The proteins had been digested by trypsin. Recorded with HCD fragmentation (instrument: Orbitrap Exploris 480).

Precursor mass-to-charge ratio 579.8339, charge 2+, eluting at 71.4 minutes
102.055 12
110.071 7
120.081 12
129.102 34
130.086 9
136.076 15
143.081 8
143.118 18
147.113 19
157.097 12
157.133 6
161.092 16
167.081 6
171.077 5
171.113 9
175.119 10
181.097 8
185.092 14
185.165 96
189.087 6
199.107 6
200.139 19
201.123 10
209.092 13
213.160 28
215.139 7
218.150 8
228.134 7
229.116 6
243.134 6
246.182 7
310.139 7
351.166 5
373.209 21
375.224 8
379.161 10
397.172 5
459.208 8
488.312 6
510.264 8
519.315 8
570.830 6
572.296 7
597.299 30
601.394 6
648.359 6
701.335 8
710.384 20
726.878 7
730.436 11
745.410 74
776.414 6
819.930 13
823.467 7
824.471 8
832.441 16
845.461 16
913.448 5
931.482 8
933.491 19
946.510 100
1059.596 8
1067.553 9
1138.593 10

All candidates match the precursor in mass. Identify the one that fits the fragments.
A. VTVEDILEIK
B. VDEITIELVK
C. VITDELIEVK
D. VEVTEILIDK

C

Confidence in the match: confident
Assignments: 102.055 immonium E, 129.102 y1-H2O, 130.086 y1-NH3, 147.113 y1, 185.165 a2, 213.160 b2, 246.182 y2, 375.224 y3, 459.208 internal-ITDE, 488.312 y4, 570.830 precursor-H2O++, 601.394 y5, 730.436 y6, 845.461 y7, 946.510 y8, 1059.596 y9